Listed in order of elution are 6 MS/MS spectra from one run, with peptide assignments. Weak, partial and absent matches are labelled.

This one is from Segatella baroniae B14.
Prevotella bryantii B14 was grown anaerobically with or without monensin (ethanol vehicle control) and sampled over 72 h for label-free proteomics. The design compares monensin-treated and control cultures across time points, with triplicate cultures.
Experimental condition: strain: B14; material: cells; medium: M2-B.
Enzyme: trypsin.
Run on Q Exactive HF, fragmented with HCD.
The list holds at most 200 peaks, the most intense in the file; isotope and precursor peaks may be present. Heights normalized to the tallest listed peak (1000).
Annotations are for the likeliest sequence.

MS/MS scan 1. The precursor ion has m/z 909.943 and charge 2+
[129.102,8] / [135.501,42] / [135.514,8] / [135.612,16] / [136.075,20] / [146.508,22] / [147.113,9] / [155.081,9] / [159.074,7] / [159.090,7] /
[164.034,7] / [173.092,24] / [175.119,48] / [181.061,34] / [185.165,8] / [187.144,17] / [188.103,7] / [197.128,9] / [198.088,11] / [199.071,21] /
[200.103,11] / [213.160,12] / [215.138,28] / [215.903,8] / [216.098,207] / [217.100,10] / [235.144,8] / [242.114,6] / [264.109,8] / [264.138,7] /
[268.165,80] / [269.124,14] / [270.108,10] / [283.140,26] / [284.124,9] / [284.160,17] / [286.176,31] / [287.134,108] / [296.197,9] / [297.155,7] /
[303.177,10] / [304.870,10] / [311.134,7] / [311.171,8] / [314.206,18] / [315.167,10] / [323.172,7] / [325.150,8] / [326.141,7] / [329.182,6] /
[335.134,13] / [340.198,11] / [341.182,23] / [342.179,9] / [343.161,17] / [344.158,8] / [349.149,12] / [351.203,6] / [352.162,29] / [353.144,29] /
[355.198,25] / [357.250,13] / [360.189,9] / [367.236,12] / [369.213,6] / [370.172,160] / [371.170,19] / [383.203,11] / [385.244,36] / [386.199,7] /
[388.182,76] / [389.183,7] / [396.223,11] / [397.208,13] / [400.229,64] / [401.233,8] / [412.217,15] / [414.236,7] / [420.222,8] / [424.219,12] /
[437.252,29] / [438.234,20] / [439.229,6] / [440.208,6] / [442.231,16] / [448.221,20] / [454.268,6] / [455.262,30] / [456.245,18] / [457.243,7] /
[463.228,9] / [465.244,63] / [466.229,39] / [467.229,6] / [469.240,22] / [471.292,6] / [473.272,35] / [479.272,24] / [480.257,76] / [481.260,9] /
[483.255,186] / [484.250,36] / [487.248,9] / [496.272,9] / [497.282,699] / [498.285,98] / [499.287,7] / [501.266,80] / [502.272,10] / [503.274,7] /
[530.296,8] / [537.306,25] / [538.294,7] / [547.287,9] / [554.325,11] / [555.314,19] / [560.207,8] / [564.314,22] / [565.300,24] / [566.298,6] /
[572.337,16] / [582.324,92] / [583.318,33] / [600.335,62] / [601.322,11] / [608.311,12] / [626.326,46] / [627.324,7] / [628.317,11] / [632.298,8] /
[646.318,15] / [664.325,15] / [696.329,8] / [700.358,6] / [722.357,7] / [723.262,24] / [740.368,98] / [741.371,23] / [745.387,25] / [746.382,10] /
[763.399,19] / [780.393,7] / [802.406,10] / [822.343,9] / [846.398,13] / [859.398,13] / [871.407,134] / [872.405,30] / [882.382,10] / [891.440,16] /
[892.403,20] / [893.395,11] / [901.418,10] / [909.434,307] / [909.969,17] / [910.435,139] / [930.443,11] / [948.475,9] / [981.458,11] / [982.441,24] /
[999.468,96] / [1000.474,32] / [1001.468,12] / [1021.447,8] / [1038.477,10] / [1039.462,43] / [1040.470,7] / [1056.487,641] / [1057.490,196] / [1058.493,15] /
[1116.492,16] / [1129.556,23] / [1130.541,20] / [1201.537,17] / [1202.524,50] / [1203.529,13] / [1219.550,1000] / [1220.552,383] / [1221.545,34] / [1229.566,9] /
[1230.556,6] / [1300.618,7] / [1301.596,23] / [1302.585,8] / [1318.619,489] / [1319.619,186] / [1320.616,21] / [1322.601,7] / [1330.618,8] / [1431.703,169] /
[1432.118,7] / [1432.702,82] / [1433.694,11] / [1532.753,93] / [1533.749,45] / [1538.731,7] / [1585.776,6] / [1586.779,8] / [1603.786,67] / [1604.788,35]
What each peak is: 175.119 [y1] | 303.177 [y3] | 400.229 [y4] | 497.282 [y5] | 626.326 [y6] | 740.368 [y7] | 871.407 [y8] | 999.468 [y9] | 1056.487 [y10] | 1219.550 [y11] | 1318.619 [y12] | 1431.703 [y13] | 1532.753 [y14] | 1603.786 [y15] | 216.098 [b2] | 287.134 [b3] | 388.182 [b4] | 501.266 [b5] | 600.335 [b6] | 763.399 [b7] | 948.475 [b9] | 1322.601 [b12] | 383.203 [y4-NH3] | 480.257 [y5-NH3] | 608.311 [y6-H2O] | 722.357 [y7-H2O] | 981.458 [y9-H2O] | 982.441 [y9-NH3] | 1038.477 [y10-H2O] | 1039.462 [y10-NH3] | 1201.537 [y11-H2O] | 1202.524 [y11-NH3] | 1300.618 [y12-H2O] | 1301.596 [y12-NH3] | 1585.776 [y15-H2O] | 198.088 [b2-H2O] | 199.071 [b2-NH3] | 269.124 [b3-H2O] | 270.108 [b3-NH3] | 370.172 [b4-H2O] | 483.255 [b5-H2O] | 582.324 [b6-H2O] | 745.387 [b7-H2O] | 188.103 [a2] | 360.189 [a4] | 473.272 [a5] | 572.337 [a6] | 155.081 [int(PG)] | 173.092 [int(AT)] | 185.165 [int(LV-CO)] | 187.144 [int(TL-CO)] | 197.128 [int(TL-H2O)] | 200.103 [int(QA)] | 213.160 [int(LV)] | 215.138 [int(TL)] | 268.165 [int(ATL-H2O)] | 286.176 [int(ATL)] | 296.197 [int(TLV-H2O)] | 314.206 [int(TLV)] | 323.172 [int(PPGA)] | 349.149 [int(YGQ)] | 385.244 [int(ATLV)] | 414.236 [int(QATL)] | 448.221 [int(VYGQ)] | 136.075 [Y immonium] | 217.100 [b2 iso1] | 389.183 [b4 iso1] | 401.233 [y4 iso1] | 481.260 [y5-NH3 iso1] | 498.285 [y5 iso1] | 499.287 [y5 iso2] | 502.272 [b5 iso1] | 503.274 [b5 iso2] | 627.324 [y6 iso1] | 741.371 [y7 iso1] | 872.405 [y8 iso1] | 1000.474 [y9 iso1] | 1040.470 [y10-NH3 iso1] | 1057.490 [y10 iso1] | 1058.493 [y10 iso2] | 1203.529 [y11-NH3 iso1] | 1220.552 [y11 iso1] | 1221.545 [y11 iso2] | 1319.619 [y12 iso1] | 1320.616 [y12 iso2] | 1432.702 [y13 iso1] | 1433.694 [y13 iso2] | 1533.749 [y14 iso1] | 1586.779 [y15-H2O iso1] | 1604.788 [y15 iso1]
Interpretation: SQATLVYGQMNEPPGAR
Match probability: 0.99
Mods: none | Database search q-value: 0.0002

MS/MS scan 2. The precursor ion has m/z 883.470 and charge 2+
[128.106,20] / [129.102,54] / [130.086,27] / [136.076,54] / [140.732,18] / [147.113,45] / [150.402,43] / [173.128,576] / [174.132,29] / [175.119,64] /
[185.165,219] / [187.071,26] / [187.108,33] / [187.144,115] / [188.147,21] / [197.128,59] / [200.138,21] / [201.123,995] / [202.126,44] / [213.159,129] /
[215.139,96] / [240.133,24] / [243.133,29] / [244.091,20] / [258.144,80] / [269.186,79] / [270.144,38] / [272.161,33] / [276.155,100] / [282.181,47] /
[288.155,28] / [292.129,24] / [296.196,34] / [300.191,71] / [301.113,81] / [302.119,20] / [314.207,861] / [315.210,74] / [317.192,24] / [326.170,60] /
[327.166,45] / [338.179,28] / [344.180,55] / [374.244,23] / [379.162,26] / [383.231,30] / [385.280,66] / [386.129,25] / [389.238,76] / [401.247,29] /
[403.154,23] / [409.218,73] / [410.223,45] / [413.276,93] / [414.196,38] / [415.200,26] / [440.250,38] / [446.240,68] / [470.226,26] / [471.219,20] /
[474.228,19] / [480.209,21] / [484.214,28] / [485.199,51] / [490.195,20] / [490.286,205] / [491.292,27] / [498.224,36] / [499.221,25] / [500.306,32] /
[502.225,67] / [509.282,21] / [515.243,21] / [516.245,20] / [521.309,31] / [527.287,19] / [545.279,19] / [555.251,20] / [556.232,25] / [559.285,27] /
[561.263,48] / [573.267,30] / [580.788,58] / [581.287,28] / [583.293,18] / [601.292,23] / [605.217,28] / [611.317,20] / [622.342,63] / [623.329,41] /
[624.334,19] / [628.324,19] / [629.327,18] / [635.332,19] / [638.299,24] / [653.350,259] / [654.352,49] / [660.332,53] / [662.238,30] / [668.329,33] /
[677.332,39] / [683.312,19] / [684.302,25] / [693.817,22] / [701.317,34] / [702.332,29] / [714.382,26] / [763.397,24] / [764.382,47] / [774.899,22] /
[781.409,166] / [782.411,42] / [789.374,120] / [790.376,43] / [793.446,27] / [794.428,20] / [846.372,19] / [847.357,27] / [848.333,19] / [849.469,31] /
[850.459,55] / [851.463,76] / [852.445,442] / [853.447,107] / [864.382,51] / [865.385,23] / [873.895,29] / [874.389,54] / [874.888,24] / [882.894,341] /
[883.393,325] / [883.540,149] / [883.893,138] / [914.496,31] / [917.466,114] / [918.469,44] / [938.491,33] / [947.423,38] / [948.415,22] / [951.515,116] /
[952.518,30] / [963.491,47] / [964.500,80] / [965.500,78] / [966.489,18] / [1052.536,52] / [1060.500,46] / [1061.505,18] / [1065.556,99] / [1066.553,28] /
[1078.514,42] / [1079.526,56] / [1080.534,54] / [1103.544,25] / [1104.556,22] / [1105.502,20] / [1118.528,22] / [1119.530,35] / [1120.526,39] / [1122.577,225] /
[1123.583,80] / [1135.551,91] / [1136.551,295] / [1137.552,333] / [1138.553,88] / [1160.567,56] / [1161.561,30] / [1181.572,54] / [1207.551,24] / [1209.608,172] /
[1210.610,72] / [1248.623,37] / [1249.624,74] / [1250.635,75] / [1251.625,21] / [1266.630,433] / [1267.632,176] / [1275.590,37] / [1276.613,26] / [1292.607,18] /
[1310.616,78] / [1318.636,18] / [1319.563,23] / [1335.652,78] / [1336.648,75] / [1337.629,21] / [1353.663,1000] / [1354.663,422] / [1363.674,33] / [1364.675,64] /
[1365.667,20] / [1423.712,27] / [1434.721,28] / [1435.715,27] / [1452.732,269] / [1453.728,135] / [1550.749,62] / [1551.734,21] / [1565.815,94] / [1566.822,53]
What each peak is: 147.113 [y1] | 276.155 [y2] | 389.238 [y3] | 490.286 [y4] | 653.350 [y5] | 781.409 [y6] | 852.445 [y7] | 951.515 [y8] | 1065.556 [y9] | 1122.577 [y10] | 1209.608 [y11] | 1266.630 [y12] | 1353.663 [y13] | 677.332 [y13++] | 1452.732 [y14] | 1565.815 [y15] | 201.123 [b2] | 314.207 [b3] | 413.276 [b4] | 500.306 [b5] | 914.496 [b10] | 129.102 [y1-H2O] | 130.086 [y1-NH3] | 258.144 [y2-H2O] | 763.397 [y6-H2O] | 764.382 [y6-NH3] | 1248.623 [y12-H2O] | 1335.652 [y13-H2O] | 668.329 [y13-H2O++] | 1434.721 [y14-H2O] | 774.899 [y15-NH3++] | 296.196 [b3-H2O] | 173.128 [a2] | 385.280 [a4] | 185.165 [int(VL-CO)] | 187.108 [int(VS)] | 213.159 [int(VL)] | 243.133 [int(IE)] | 282.181 [int(LVS-H2O)] | 292.129 [int(QY)] | 300.191 [int(LVS)] | 136.076 [Y immonium] | 174.132 [a2 iso1] | 202.126 [b2 iso1] | 315.210 [b3 iso1] | 491.292 [y4 iso1] | 654.352 [y5 iso1] | 782.411 [y6 iso1] | 853.447 [y7 iso1] | 952.518 [y8 iso1] | 1066.553 [y9 iso1] | 1123.583 [y10 iso1] | 1210.610 [y11 iso1] | 1267.632 [y12 iso1] | 1336.648 [y13-H2O iso1] | 1354.663 [y13 iso1] | 1435.715 [y14-H2O iso1] | 1453.728 [y14 iso1] | 1566.822 [y15 iso1]
Interpretation: TVLVSGSGNVAQYTIEK
Match probability: 0.99
Mods: none | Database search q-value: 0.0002
Probable co-eluting peptide: LTEIEENSTQTFNIK, charge 2, m/z 883.94; its peaks: 215.139 [b2] | 344.180 [b3] | 521.309 [y4] | 851.463 [y7] | 938.491 [y8] | 1052.536 [y9] | 1181.572 [y10] | 1310.616 [y11] | 1423.712 [y12]

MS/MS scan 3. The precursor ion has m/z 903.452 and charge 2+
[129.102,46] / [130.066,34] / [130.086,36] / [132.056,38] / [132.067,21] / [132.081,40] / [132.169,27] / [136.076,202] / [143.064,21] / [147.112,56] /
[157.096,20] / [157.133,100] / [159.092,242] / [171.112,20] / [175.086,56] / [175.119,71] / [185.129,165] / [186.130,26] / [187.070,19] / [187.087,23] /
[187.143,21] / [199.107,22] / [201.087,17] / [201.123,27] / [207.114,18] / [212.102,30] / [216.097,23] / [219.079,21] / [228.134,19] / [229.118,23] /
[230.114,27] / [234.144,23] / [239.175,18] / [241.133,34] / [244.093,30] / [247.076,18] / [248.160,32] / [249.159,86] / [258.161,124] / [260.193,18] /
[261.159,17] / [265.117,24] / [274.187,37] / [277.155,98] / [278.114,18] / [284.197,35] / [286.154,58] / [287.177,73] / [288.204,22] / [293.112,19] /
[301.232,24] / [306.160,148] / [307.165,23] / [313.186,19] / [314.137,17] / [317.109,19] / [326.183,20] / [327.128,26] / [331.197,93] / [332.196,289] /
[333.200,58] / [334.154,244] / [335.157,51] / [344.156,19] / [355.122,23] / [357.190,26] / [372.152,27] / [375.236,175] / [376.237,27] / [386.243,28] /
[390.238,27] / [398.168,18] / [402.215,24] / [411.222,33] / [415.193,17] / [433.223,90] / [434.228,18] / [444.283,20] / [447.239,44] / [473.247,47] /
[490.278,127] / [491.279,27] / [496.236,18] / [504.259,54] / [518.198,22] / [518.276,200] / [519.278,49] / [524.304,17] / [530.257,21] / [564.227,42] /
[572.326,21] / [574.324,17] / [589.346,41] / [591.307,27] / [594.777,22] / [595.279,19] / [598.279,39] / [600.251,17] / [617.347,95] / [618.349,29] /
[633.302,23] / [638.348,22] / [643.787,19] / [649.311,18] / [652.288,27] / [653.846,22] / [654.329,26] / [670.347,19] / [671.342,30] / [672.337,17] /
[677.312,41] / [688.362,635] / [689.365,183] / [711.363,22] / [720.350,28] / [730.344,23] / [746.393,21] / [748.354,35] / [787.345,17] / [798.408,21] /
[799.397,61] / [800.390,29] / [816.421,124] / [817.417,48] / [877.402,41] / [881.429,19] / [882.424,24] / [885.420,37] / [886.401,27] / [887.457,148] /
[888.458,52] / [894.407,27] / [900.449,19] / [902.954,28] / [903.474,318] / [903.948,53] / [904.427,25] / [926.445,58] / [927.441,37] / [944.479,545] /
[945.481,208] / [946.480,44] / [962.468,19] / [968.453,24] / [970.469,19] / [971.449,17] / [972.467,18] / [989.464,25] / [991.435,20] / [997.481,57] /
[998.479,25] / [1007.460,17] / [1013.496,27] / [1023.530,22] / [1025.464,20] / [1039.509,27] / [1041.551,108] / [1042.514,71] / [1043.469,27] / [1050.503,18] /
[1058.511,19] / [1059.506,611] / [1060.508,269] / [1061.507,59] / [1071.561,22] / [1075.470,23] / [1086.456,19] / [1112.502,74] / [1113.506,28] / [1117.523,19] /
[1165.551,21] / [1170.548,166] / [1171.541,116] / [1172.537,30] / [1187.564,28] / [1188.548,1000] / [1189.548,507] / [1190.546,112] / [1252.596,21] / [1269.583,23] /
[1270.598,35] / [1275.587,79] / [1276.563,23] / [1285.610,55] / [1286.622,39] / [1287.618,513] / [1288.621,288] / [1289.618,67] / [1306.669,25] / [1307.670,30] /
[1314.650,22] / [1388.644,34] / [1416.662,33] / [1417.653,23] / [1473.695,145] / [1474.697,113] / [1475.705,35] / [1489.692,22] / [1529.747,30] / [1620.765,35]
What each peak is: 147.112 [y1] | 234.144 [y2] | 331.197 [y3] | 444.283 [y4] | 1041.551 [y10] | 1285.610 [y12] | 1416.662 [y13] | 1529.747 [y14] | 277.155 [b2] | 390.238 [b3] | 129.102 [y1-H2O] | 130.086 [y1-NH3] | 313.186 [y3-H2O] | 1023.530 [y10-H2O] | 249.159 [a2] | 136.076 [Y immonium] | 1286.622 [y12 iso1] | 1417.653 [y13 iso1]
Interpretation: YLLMDEPTNGLDIPSK
Match probability: 0.65

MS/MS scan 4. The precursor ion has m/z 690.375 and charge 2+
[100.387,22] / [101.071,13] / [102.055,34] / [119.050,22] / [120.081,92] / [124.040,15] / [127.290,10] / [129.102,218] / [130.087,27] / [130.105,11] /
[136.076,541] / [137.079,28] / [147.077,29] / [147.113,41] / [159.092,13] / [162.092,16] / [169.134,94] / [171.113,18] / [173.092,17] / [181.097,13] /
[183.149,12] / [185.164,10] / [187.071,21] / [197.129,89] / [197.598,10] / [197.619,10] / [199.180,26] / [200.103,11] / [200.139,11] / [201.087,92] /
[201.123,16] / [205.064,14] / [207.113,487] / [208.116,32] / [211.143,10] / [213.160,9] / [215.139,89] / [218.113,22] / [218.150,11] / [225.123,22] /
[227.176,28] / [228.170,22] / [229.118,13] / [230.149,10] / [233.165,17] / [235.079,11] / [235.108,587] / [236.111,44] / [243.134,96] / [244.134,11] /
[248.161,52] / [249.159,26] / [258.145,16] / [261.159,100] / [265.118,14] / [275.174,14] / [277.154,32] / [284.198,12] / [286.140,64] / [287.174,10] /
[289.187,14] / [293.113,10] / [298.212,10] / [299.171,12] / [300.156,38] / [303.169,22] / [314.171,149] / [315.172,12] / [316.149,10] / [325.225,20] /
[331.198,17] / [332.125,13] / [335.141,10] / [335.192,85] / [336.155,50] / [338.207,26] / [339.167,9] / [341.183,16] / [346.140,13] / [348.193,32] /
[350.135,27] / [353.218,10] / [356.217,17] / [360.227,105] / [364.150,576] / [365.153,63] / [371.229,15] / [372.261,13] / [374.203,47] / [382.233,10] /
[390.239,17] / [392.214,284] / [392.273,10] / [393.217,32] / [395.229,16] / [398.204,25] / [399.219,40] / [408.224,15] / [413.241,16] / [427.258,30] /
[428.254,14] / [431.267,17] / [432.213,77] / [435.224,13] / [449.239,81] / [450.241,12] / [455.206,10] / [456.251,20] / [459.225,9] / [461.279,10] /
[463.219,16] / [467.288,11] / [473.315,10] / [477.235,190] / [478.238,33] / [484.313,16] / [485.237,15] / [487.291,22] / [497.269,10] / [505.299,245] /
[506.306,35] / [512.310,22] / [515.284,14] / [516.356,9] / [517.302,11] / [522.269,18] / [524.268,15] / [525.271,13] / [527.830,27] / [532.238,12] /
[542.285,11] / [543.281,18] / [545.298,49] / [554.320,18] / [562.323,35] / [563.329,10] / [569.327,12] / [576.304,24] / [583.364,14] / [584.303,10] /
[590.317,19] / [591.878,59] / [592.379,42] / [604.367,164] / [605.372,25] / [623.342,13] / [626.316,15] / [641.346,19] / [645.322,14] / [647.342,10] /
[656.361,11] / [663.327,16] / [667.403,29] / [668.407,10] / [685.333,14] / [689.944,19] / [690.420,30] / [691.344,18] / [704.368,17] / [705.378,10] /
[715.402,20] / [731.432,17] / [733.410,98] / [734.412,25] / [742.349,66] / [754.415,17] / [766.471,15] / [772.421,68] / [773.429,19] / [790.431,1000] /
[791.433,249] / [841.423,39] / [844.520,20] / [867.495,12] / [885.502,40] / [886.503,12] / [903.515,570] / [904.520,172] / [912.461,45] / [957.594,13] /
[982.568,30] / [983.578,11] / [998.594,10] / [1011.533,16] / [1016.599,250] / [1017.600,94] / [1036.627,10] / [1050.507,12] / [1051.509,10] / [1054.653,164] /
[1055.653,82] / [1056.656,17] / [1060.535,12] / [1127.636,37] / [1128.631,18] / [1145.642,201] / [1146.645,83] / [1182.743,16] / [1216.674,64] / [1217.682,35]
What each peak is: 147.113 [y1] | 248.161 [y2] | 335.192 [y3] | 392.214 [y4] | 505.299 [y5] | 604.367 [y6] | 733.410 [y7] | 790.431 [y8] | 903.515 [y9] | 1016.599 [y10] | 1145.642 [y11] | 1216.674 [y12] | 235.108 [b2] | 364.150 [b3] | 477.235 [b4] | 590.317 [b5] | 647.342 [b6] | 129.102 [y1-H2O] | 130.087 [y1-NH3] | 230.149 [y2-H2O] | 374.203 [y4-H2O] | 487.291 [y5-H2O] | 715.402 [y7-H2O] | 772.421 [y8-H2O] | 885.502 [y9-H2O] | 998.594 [y10-H2O] | 1127.636 [y11-H2O] | 346.140 [b3-H2O] | 459.225 [b4-H2O] | 207.113 [a2] | 336.155 [a3] | 449.239 [a4] | 562.323 [a5] | 171.113 [int(LG)] | 173.092 [int(AE-CO)] | 185.164 [int(VL-CO)] | 187.071 [int(GE)] | 199.180 [int(LL-CO)] | 201.087 [int(AE)] | 201.123 [int(EV-CO)] | 213.160 [int(VL)] | 215.139 [int(EL-CO)] | 225.123 [int(EL-H2O)] | 227.176 [int(LL)] | 229.118 [int(EV)] | 243.134 [int(EL)] | 258.145 [int(LGS)] | 284.198 [int(LLG)] | 286.140 [int(GEV)] | 300.156 [int(LGE)] | 314.171 [int(AEL)] | 338.207 [int(ELL-H2O)] | 356.217 [int(ELL)] | 413.241 [int(ELLG)] | 427.258 [int(AELL)] | 102.055 [E immonium] | 136.076 [Y immonium] | 130.105 [y1-H2O iso1] | 137.079 [Y immonium iso1] | 208.116 [a2 iso1] | 236.111 [b2 iso1] | 315.172 [int(AEL) iso1] | 365.153 [b3 iso1] | 393.217 [y4 iso1] | 450.241 [a4 iso1] | 478.238 [b4 iso1] | 506.306 [y5 iso1] | 563.329 [a5 iso1] | 605.372 [y6 iso1] | 734.412 [y7 iso1] | 773.429 [y8-H2O iso1] | 791.433 [y8 iso1] | 886.503 [y9-H2O iso1] | 904.520 [y9 iso1] | 1017.600 [y10 iso1] | 1128.631 [y11-H2O iso1] | 1146.645 [y11 iso1] | 1217.682 [y12 iso1]
Interpretation: YAELLGEVLGSTK
Match probability: 0.99
Mods: none | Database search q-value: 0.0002
Probable co-eluting peptide: FSDLLSPTAQVAVGYNFNK, charge 3, m/z 691.02; its peaks: 350.135 [b3] | 408.224 [y3] | 463.219 [b4] | 522.269 [y4] | 576.304 [b5] | 685.333 [y5] | 742.349 [y6] | 841.423 [y7] | 912.461 [y8] | 1011.533 [y9] | 1060.535 [b10]

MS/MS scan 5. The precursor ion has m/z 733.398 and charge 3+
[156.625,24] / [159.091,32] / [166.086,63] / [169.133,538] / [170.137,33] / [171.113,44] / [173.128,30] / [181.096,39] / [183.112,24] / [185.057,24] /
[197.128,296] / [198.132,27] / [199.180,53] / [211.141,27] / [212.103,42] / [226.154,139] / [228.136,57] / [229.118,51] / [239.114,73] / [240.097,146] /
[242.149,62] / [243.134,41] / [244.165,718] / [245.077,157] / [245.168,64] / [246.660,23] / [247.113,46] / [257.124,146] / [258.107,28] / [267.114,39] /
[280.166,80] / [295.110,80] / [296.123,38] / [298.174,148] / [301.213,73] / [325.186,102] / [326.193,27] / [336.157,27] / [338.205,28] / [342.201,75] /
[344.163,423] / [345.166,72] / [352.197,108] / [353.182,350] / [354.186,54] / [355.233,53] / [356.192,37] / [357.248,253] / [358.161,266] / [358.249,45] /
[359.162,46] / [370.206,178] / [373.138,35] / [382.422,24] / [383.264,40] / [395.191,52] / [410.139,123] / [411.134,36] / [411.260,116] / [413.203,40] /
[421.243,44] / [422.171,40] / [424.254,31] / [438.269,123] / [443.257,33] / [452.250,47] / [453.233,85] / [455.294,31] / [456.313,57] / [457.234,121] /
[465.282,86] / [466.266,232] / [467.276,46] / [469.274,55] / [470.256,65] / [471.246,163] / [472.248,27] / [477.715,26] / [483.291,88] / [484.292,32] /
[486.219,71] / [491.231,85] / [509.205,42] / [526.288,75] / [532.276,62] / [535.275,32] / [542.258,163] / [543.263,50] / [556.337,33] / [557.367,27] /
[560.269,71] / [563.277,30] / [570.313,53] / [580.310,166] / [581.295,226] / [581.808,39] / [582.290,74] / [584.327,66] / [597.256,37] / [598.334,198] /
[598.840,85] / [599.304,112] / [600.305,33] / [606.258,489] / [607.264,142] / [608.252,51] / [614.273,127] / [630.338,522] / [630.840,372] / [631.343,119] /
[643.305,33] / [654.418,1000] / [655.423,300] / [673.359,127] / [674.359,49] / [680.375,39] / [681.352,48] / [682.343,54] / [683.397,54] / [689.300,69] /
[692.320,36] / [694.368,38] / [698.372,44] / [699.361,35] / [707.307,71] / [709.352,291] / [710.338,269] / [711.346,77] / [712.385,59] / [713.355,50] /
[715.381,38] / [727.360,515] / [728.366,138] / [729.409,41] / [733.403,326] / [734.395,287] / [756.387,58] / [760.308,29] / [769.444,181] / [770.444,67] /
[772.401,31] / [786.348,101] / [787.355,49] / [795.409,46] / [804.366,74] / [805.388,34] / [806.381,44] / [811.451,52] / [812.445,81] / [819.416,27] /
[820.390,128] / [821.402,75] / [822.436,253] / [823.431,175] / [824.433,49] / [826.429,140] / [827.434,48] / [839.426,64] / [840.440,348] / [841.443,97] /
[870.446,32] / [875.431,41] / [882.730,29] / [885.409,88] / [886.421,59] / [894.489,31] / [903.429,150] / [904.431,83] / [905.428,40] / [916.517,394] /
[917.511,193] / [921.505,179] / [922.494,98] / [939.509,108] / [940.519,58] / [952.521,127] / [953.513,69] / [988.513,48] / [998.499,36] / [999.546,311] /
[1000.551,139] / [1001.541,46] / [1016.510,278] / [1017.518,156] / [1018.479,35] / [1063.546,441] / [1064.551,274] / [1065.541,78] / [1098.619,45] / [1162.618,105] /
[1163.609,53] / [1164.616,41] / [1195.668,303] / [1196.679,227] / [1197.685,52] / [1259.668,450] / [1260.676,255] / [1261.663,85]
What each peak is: 244.165 [y2] | 357.248 [y3] | 456.313 [y4] | 557.367 [y5] | 654.418 [y6] | 769.444 [y7] | 916.517 [y8] | 1063.546 [y9] | 532.276 [y9++] | 1162.618 [y10] | 581.808 [y10++] | 1259.668 [y11] | 630.338 [y11++] | 257.124 [b2] | 370.206 [b3] | 483.291 [b4] | 727.360 [b6] | 840.440 [b7] | 939.509 [b8] | 226.154 [y2-H2O] | 999.546 [y9-CH4SO] | 1098.619 [y10-CH4SO] | 1195.668 [y11-CH4SO] | 239.114 [b2-H2O] | 240.097 [b2-NH3] | 352.197 [b3-H2O] | 353.182 [b3-NH3] | 465.282 [b4-H2O] | 466.266 [b4-NH3] | 580.310 [b5-H2O] | 581.295 [b5-NH3] | 709.352 [b6-H2O] | 710.338 [b6-NH3] | 822.436 [b7-H2O] | 921.505 [b8-H2O] | 922.494 [b8-NH3] | 455.294 [a4] | 699.361 [a6] | 812.445 [a7] | 169.133 [int(VP-CO)] | 197.128 [int(VP)] | 211.141 [int(LP)] | 229.118 [int(ID)] | 242.149 [int(QL)] | 243.134 [int(EL)] | 245.077 [int(DE)] | 247.113 [int(VM[+15.9949])] | 267.114 [int(M[+15.9949]F-CO)] | 280.166 [int(PTV-H2O)] | 295.110 [int(M[+15.9949]F)] | 298.174 [int(PTV)] | 342.201 [int(LID)] | 344.163 [int(PVM[+15.9949])] | 355.233 [int(QLI)] | 358.161 [int(IDE)] | 410.139 [int(M[+15.9949]FD)] | 411.260 [int(PTVL)] | 413.203 [int(DPTV)] | 470.256 [int(QLID)] | 471.246 [int(LIDE)] | 491.231 [int(PVM[+15.9949]F)] | 509.205 [int(VM[+15.9949]FD)] | 606.258 [int(PVM[+15.9949]FD)] | 170.137 [int(VP-CO) iso1] | 198.132 [int(VP) iso1] | 245.168 [y2 iso1] | 345.166 [int(PVM[+15.9949]) iso1] | 354.186 [b3-NH3 iso1] | 358.249 [y3 iso1] | 359.162 [int(IDE) iso1] | 472.248 [int(LIDE) iso1] | 484.292 [b4 iso1] | 607.264 [int(PVM[+15.9949]FD) iso1] | 630.840 [y11++ iso1] | 631.343 [y11++ iso2] | 655.423 [y6 iso1] | 711.346 [b6-NH3 iso1] | 728.366 [b6 iso1] | 770.444 [y7 iso1] | 841.443 [b7 iso1] | 940.519 [b8 iso1] | 1000.551 [y9-CH4SO iso1] | 1064.551 [y9 iso1] | 1196.679 [y11-CH4SO iso1] | 1197.685 [y11-CH4SO iso2] | 1260.676 [y11 iso1]
Interpretation: QQLIDELVPVM[+15.9949]FDPTVLPK
Match probability: 0.99
Mods: oxidation on M11 | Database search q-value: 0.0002

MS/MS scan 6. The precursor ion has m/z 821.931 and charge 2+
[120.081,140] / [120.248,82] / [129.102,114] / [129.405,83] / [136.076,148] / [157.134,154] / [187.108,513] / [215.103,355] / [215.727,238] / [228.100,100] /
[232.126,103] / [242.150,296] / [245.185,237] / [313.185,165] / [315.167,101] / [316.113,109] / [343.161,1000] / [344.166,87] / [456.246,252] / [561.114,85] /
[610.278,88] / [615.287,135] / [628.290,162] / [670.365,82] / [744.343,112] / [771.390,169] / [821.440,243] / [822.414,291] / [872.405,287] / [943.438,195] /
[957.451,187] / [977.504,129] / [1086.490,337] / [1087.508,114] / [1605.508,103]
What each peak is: 245.185 [y2] | 215.103 [b2] | 343.161 [b3] | 456.246 [b4] | 771.390 [b7] | 957.451 [b9] | 1086.490 [b10] | 187.108 [a2] | 315.167 [a3] | 242.150 [int(QI)] | 313.185 [int(IQA)] | 316.113 [int(DAE)] | 344.166 [b3 iso1]
Interpretation: DVQISDIDAEIQALL
Match probability: 0.99
Mods: none | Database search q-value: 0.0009